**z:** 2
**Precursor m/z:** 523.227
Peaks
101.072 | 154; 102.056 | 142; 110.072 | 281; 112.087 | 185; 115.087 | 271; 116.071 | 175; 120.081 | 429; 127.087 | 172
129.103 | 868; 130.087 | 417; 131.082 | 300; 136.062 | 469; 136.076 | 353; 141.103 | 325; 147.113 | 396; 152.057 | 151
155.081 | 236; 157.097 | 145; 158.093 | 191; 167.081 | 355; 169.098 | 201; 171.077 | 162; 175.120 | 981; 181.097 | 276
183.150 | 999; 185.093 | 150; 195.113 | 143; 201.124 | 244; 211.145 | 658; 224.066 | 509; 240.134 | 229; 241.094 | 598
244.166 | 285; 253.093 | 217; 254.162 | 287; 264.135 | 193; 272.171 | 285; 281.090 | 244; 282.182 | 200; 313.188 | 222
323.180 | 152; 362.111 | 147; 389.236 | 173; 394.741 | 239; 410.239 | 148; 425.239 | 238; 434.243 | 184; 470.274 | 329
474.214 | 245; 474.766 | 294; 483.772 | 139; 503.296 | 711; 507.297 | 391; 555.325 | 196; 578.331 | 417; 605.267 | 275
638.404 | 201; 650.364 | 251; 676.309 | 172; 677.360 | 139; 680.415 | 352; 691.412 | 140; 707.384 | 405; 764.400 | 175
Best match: S(ph)NGGFGATVR [0.99]
PTMs: phosphorylation on S1 | Elemental formula: C40H65N14O17P | Monoisotopic mass: 1044.4390 Da | Share of listed intensity explained: 20% | Bonds covered: 5 of 9 | Protein: UBA domain-containing protein 3 (NCU01150, Q1K754) | Position in protein: 190-199 | Organism: Neurospora crassa | Observed mass: 1044.439 Da
Assignments: 112.087 is imm R-NH3, 120.081 is imm F, 158.093 is y1-NH3, 175.120 is y1, 241.094 is b3-H3PO4, 503.296 is y5, 650.364 is y6, 707.384 is y7, 764.400 is y8

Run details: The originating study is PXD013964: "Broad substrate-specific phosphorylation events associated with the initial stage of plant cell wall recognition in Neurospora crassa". The biological material was derived from Neurospora crassa. The sample: strain: FGSC 2489; genotype: wild type; medium: Vogel's salts, pre-grown on 2% sucrose; treatment: D-galacturonic acid + L-rhamnose; dose: 1 mM each; time: 2 minute; extract: IMAC phosphopeptide enrichment. For digestion, trypsin was used. Instrument: Q Exactive.